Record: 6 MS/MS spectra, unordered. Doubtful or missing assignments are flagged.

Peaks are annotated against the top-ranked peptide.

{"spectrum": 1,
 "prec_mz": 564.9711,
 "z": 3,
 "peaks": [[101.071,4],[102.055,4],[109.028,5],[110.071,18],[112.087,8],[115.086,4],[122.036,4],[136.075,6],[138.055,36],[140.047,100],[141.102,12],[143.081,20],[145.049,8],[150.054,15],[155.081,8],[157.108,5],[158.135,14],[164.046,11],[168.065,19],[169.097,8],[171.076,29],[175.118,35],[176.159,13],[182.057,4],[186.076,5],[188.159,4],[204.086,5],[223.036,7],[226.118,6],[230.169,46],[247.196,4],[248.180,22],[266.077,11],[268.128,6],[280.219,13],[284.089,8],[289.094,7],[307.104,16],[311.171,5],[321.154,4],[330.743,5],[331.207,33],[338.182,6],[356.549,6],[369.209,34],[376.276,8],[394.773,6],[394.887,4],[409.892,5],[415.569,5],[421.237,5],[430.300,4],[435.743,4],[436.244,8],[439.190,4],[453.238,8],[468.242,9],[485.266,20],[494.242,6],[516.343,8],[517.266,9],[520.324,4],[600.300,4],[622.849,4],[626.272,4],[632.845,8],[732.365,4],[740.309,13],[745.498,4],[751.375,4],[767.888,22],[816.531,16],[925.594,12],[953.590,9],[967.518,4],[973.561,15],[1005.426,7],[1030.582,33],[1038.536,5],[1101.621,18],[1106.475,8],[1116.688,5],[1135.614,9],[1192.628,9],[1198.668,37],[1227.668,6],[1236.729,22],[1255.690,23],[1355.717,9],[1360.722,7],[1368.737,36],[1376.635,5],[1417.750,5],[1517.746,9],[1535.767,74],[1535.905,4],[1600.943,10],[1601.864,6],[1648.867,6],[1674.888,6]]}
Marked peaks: y1+ +R 175.118, y2+ +Y 338.182, y4+ +C[Carbamidomethyl]Q 626.272, y5+ +N 740.309, y6++ +H 439.190, y8+ +GA 1005.426, y9+ +T 1106.475, b3+ +[TMT6plex]-K[TMT6plex]TG 745.498, b4+ +A 816.531, b5+ +H 953.590, b7+ +NC[Carbamidomethyl] 1227.668, b8+ +Q 1355.717, y1-H2O+ 157.108, y2-NH3+ 321.154, b9-NH3++ 751.375, a5+ 925.594, Q immonium 101.071, H immonium 110.071, R-NH3 immonium 112.087, Y immonium 136.075, cleaved tag 230.169
ID: [TMT6plex]-K[TMT6plex]TGAHNC[Carbamidomethyl]QYR, good, 90%
Mods: a TMT 6/10/11-plex tag on the N-terminus, a TMT 6/10/11-plex tag on K1 and carbamidomethylation on C7 | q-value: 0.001 | Species: Nematostella vectensis | Measured neutral mass: 1691.891 Da | Cleavage: one end was not made by the enzyme | Residues the ladder does not order: none

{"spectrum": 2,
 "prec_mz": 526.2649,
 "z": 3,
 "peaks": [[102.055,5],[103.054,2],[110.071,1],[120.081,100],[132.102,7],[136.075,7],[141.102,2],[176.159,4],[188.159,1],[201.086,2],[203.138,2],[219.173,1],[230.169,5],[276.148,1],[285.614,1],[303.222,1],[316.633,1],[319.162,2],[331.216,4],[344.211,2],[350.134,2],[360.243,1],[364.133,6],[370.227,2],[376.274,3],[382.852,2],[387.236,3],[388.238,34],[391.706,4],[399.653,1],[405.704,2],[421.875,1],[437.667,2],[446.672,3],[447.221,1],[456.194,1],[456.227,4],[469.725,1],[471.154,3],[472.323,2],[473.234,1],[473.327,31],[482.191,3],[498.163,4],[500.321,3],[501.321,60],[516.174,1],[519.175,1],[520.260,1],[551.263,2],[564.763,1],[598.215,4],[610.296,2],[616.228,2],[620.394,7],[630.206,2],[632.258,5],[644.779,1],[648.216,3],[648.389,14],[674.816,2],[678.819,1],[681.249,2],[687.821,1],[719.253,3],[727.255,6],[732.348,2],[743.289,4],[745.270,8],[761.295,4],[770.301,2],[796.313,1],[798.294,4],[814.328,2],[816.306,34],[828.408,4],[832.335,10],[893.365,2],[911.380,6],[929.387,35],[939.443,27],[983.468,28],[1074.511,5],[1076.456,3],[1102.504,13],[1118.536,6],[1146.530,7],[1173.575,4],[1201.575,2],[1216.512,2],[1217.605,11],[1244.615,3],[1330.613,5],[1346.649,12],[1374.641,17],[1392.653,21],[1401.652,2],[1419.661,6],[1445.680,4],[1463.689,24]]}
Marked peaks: y1+ +L 132.102, y2+ +A 203.138, y6+ 761.295, y7+ +A 832.335, y8+ +P 929.387, y9+ +F 1076.456, b1+ +[TMT6plex]-T 331.216, b2+ +G 388.238, b3+ +L 501.321, b4+ +F 648.389, b7+ +PAE[Cation:Ca] 983.468, b8+ +Y 1146.530, b10+ +VE 1374.641, b11+ +A 1445.680, y6-H2O+ 743.289, y7-H2O+ 814.328, y8-H2O+ 911.380, b2-H2O+ 370.227, a1+ 303.222, a2+ 360.243, a3+ 473.327, a4+ 620.394, a8+ 1118.536, a10+ 1346.649, p-H2O+++ 520.260, internal-EA 201.086, internal-PAE[Cation:Ca]YV 598.215, internal-PAE[Cation:Ca]YVE 727.255, E immonium 102.055, F immonium 120.081, Y immonium 136.075, cleaved tag 230.169
ID: [TMT6plex]-TGLFPAEYVEAL + a calcium ion in place of two protons (+37.947 Da) (site open), good, 90%
Species: Nematostella vectensis | Measured neutral mass: 1575.773 Da

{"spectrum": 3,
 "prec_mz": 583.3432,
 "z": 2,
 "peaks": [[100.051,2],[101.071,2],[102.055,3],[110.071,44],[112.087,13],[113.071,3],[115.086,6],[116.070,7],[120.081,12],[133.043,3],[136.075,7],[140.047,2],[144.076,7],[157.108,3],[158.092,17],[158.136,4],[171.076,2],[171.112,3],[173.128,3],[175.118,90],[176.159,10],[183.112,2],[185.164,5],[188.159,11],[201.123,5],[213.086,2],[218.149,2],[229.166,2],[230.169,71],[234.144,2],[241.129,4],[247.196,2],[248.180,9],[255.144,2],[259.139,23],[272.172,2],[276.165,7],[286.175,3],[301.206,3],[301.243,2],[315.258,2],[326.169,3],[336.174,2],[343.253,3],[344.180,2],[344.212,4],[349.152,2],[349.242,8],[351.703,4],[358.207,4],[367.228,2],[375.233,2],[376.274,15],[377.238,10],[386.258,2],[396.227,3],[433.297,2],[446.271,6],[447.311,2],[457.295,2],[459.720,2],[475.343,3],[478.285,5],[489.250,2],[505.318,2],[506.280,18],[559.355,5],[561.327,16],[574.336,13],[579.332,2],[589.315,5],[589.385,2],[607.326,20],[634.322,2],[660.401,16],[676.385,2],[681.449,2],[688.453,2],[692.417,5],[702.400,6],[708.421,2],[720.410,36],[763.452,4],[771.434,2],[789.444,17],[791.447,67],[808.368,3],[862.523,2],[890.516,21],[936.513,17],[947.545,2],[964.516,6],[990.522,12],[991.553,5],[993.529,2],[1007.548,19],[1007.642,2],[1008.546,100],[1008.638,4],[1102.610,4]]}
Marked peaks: y1+ +R 175.118, y2+ +T 276.165, y3+ +V 375.233, y4+ +A 446.271, y5+ +L 559.355, y6+ +T 660.401, y7+ +E 789.444, b1+ +[TMT6plex]-F 377.238, b2+ +E 506.280, b3+ +T 607.326, b4+ +L 720.410, b5+ +A 791.447, b6+ +V 890.516, y1-H2O+ 157.108, y1-NH3+ 158.092, y2-NH3+ 259.139, y3-NH3+ 358.207, y7-H2O+ 771.434, b3-H2O+ 589.315, b4-H2O+ 702.400, a1+ 349.242, a2+ 478.285, a3+ 579.332, a4+ 692.417, a5+ 763.452, a6+ 862.523, p-H2O++ 574.336, internal-AV 171.112, internal-VT-CO 173.128, internal-VT-H2O 183.112, internal-VT 201.123, internal-TLA 286.175, internal-ETL-H2O 326.169, internal-ETL 344.180, E immonium 102.055, R-NH3 immonium 112.087, F immonium 120.081, cleaved tag 230.169
ID: [TMT6plex]-FETLAVTR, firm, 99%
Mods: a TMT 6/10/11-plex tag on the N-terminus | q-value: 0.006 | Species: Nematostella vectensis | Measured neutral mass: 1164.672 Da | Residues the ladder does not order: none

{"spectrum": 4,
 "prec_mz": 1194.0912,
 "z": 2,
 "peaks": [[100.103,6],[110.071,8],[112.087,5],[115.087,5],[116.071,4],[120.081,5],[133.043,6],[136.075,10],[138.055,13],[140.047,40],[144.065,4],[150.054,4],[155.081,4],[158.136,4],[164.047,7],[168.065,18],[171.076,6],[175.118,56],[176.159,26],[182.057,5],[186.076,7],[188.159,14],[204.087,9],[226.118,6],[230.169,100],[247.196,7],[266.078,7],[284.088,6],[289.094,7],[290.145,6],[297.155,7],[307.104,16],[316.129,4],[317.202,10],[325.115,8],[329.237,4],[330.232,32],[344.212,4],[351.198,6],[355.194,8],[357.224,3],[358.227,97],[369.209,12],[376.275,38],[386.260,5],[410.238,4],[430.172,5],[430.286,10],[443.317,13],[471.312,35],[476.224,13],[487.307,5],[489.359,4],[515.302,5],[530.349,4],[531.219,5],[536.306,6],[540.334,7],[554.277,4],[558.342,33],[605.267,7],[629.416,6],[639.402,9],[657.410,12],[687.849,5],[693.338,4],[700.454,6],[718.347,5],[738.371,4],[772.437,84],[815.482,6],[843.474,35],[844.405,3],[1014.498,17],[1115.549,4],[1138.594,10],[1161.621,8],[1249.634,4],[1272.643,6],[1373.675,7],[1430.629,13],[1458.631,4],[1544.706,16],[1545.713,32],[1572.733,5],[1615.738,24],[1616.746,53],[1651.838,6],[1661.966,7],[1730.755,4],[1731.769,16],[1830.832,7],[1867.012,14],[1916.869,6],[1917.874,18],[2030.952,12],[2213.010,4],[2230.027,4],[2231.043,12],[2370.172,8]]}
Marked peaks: y1+ +R 175.118, y2+ +D 290.145, y3+ +W 476.224, y4+ +E 605.267, y5+ +L 718.347, y8+ +PQA 1014.498, y9+ +T 1115.549, y12+ +PW[Dioxidation]N 1544.706, y13+ +A 1615.738, y14+ +D 1730.755, y16+ +SV 1916.869, b1+ +[TMT6plex]-Q 358.227, b2+ +I 471.312, b3+ +S 558.342, b4+ +V 657.410, b5+ +D 772.437, b6+ +A 843.474, b9+ +PW[Dioxidation]N 1272.643, b10+ +T 1373.675, y11-NH3+ 1430.629, b3-H2O+ 540.334, b4-H2O+ 639.402, a1+ 330.232, a2+ 443.317, a3+ 530.349, a4+ 629.416, a6+ 815.482, internal-PQ 226.118, internal-PQA 297.155, internal-PW[Dioxidation] 316.129, internal-PQAL 410.238, internal-PW[Dioxidation]N 430.172, internal-PW[Dioxidation]NT 531.219, R-NH3 immonium 112.087, cleaved tag 230.169
ID: [TMT6plex]-QISVDAPW[Dioxidation]NTPQALEWDR, good, 85%
Mods: a TMT 6/10/11-plex tag on the N-terminus and dioxidation on W8 | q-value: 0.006 | Species: Nematostella vectensis | Measured neutral mass: 2386.168 Da | Residues the ladder does not order: P7-N9, P11-A13

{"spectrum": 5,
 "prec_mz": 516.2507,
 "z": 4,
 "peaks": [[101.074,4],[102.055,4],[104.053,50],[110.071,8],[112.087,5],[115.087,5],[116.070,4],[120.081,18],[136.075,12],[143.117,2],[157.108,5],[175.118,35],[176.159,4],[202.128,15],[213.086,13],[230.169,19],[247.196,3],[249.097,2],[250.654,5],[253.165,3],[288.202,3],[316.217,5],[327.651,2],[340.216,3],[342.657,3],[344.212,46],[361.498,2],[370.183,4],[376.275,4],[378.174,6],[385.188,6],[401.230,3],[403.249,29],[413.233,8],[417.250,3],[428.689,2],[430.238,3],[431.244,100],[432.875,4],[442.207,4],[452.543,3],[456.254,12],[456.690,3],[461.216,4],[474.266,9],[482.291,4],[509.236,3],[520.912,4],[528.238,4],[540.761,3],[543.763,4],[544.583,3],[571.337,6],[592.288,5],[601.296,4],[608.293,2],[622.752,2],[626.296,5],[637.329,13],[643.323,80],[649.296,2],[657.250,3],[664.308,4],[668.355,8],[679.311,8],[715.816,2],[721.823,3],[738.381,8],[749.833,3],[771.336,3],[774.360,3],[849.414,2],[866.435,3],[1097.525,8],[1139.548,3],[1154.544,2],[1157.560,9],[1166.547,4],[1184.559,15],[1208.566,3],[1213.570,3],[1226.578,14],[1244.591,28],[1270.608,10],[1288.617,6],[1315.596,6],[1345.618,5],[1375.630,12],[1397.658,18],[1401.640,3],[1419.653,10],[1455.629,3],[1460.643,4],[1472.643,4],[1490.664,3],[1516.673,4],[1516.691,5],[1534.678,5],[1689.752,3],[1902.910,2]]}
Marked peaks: nothing assigned
ID: none found
Measured neutral mass: 2060.974 Da

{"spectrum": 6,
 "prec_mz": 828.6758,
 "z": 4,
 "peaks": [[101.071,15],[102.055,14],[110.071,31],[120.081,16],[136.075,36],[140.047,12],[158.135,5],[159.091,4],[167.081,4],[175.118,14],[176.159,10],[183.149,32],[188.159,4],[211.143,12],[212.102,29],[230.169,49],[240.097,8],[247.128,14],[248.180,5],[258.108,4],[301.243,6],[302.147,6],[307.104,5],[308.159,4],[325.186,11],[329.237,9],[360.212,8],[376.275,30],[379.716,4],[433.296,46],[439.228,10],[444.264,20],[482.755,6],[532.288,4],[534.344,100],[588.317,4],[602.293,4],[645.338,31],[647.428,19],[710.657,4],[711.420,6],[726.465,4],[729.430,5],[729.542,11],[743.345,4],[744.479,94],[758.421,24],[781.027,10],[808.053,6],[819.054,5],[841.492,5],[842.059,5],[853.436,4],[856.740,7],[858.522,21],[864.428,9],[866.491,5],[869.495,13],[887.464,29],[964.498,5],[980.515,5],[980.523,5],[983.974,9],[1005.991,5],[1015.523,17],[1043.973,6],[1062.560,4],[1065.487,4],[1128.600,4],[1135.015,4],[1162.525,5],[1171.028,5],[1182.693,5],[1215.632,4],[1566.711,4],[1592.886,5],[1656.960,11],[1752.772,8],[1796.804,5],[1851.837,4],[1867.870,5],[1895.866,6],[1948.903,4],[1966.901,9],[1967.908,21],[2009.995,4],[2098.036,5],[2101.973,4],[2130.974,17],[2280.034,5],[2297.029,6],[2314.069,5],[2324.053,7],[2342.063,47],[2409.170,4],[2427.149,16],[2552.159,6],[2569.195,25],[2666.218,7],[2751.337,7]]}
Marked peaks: y1+ +K[TMT6plex] 376.275, y2+ +G 433.296, y3+ +T 534.344, y4+ +I 647.428, y5+ +P 744.479, y6+ +N 858.522, y9+ +PNI 1182.693, y16+ 2009.995, b1+ +[TMT6plex]-V 329.237, b2+ +D 444.264, b4+ +GS 588.317, b5+ +G 645.338, b6+ +L 758.421, b7+ +E 887.464, b8+ +Q 1015.523, b9+ +L 1128.600, b10+ +S 1215.632, b13+ +SPE[Cation:K] 1566.711, b15+ +ET 1796.804, b16+ +V 1895.866, b17+ +A 1966.901, y5-H2O+ 726.465, y6-NH3+ 841.492, b17-H2O+ 1948.903, b20-NH3+ 2324.053, a1+ 301.243, a16+ 1867.870, internal-PI-CO 183.149, internal-PI 211.143, internal-PN 212.102, internal-EQ-H2O 240.097, internal-EQ 258.108, internal-PNI 325.186, internal-PNIN 439.228, Q immonium 101.071, E immonium 102.055, Y immonium 136.075, cleaved tag 230.169
ID: [TMT6plex]-VDGSGLEQLSSPEETVAYPNINPITGK[TMT6plex] plus a potassium ion in place of a proton (+37.956 Da), site not determined, good, 90%
Species: Nematostella vectensis | Measured neutral mass: 3310.674 Da

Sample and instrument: Species: Nematostella vectensis. Proteins were subjected to digestion with trypsin. Recorded on Q Exactive.